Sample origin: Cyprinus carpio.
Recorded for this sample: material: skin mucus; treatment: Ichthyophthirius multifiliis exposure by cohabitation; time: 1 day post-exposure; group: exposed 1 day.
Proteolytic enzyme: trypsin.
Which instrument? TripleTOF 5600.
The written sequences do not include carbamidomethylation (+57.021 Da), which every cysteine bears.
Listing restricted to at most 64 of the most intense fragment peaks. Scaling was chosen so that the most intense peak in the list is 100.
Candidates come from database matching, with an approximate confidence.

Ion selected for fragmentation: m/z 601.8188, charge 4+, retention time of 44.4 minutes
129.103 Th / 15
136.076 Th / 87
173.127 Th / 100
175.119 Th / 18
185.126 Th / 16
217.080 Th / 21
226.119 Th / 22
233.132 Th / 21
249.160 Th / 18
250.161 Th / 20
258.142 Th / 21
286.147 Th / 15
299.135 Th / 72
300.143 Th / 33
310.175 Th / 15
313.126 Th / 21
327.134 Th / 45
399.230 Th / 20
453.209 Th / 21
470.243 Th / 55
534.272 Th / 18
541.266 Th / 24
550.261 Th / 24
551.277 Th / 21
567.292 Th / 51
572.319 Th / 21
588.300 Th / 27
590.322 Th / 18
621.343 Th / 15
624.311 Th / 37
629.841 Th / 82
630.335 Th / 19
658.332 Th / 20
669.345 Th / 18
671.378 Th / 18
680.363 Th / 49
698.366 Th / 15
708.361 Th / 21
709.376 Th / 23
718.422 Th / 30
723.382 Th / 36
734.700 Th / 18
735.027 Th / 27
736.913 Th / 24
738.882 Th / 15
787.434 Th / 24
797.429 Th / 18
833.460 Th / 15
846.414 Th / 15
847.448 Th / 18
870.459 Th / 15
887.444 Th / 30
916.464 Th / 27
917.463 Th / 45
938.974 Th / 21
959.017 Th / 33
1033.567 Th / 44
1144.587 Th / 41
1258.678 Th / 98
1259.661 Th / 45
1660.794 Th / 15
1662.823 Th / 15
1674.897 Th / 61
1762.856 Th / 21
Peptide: LAGNNPYTTITPQSIDKKWEK
Confidence in the match: 99%
Could also be: none
Modified residues: none
Formula: C108H170N28O34
Precursor error: +1.1 ppm
Share of listed intensity explained: 44%
Cleavages seen: 12 of 20
Observed mass: 2403.246 Da
Order not fixed by the main ion series: L1-A2, G3-N5, P12-Q13, S14-I15, K18-K21
Assigned peaks: 590.322 (y4), 718.422 (y5), 833.460 (y6), 1033.567 (y8), 1258.678 (y10), 629.841 (y10(2+)), 680.363 (y11(2+)), 736.913 (y12(2+)), 787.434 (y13(2+)), 1674.897 (y14), 185.126 (b2), 470.243 (b5), 567.292 (b6), 129.103 (y1-18), 258.142 (y2-18), 572.319 (y4-18), 1144.587 (y9-17), 959.017 (y16-18(2+)), 453.209 (b5-17), 550.261 (b6-17), 226.119 (int PQ), 136.076 (immonium Y)